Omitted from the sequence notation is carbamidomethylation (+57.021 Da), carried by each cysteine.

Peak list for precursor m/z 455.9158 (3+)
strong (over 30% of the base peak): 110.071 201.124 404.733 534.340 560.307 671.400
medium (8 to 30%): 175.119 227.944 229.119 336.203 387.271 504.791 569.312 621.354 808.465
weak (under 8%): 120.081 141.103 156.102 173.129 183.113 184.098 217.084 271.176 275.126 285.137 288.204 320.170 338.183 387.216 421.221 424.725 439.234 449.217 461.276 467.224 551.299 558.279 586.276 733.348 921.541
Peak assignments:
- y1, 175.119
- y2, 288.204
- y3, 387.271
- y4, 534.340
- y5, 671.400
- y5²⁺, 336.203
- y6, 808.465
- y6²⁺, 404.733
- y7, 921.541
- y7²⁺, 461.276
- y8²⁺, 504.791
- y9²⁺, 569.312
- b2, 229.119
- b5, 558.279
- y2-NH3, 271.176
- y9-H2O²⁺, 560.307
- a2, 201.124
- int(ES), 217.084
- int(HH), 275.126
- int(HF), 285.137
- int(SLH-H2O), 320.170
- int(SLH), 338.183
- int(ESLH), 467.224
- immonium H, 110.071
- immonium F, 120.081
ID: DLESLHHFVLR
Confidence: 99%
Modifications: none
Chemical formula: C62H96N18O17
Calculated monoisotopic mass: 1364.7201 Da
Share of listed intensity explained: 84%
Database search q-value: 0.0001
Observed mass: 1364.726 Da

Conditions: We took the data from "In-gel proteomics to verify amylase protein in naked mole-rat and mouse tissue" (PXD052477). The study's record names Mus musculus and Heterocephalus glaber. Sample conditions: extract: in-gel tryptic digest. The protease here was trypsin. Acquired on Orbitrap Exploris 480 with HCD.